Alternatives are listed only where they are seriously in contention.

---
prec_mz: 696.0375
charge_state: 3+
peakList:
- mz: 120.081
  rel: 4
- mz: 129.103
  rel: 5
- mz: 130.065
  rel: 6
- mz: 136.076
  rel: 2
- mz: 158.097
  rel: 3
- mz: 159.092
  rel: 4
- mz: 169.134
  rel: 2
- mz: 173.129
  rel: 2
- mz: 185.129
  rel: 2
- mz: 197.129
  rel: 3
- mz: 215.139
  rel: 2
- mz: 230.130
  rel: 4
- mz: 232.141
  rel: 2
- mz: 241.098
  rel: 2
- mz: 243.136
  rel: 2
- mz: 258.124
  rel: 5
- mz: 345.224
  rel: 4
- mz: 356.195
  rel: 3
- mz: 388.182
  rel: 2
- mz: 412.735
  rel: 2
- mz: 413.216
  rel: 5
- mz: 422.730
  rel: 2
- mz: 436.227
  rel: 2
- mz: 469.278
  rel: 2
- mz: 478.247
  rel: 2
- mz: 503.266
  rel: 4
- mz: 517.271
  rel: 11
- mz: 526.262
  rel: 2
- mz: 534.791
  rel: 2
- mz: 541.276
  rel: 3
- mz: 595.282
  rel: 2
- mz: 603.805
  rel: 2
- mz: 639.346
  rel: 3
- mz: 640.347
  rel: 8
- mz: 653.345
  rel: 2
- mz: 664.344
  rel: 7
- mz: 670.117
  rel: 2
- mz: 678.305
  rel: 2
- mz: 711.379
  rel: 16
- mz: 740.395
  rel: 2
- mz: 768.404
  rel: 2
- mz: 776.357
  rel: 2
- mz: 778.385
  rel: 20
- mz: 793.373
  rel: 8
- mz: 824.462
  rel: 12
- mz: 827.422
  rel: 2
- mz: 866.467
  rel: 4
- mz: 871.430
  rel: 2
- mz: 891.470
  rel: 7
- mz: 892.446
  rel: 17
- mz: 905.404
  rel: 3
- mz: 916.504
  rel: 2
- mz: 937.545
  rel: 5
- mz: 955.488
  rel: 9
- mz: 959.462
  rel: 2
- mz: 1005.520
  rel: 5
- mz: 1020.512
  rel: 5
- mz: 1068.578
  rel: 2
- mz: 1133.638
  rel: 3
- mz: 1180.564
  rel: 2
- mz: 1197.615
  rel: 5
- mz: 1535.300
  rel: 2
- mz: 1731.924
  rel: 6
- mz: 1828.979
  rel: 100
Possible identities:
1) WAPPVADDTPVLLAVQHEK, 99%
Calculated mass: 2085.0895 Da
Protein match: WD repeat and coiled-coil-containing protein (WDCP, Q9H6R7)
Protein positions: 65-83
Organism: Homo sapiens
Precursor neutral mass: 2085.091 Da
Peptide ends: one end was not made by the enzyme
Explained peaks:
1828.979 y17
711.379 y6
824.462 y7
640.347 y5
1731.924 y16
937.545 y8
413.216 y3
258.124 b2
129.103 y1-H2O
159.092 imm. W
866.467 y16++
230.130 a2
356.195 y6++
197.129 internal PV
541.276 y4
412.735 y7++
469.278 y8++
185.129 internal LA
768.404 y14++
436.227 internal AVQH
169.134 internal PV-CO

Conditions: The sample was obtained from Homo sapiens. Conditions of this sample: strain: HEK293T; material: cell lysate immunoprecipitate; genotype: overexpression of tagged ZMYND8, ubiquitin and SPOP. The protease used was trypsin. Which instrument? LTQ Orbitrap Elite. Fragment peaks have been charge-reduced to 1+ wherever their charge could be determined.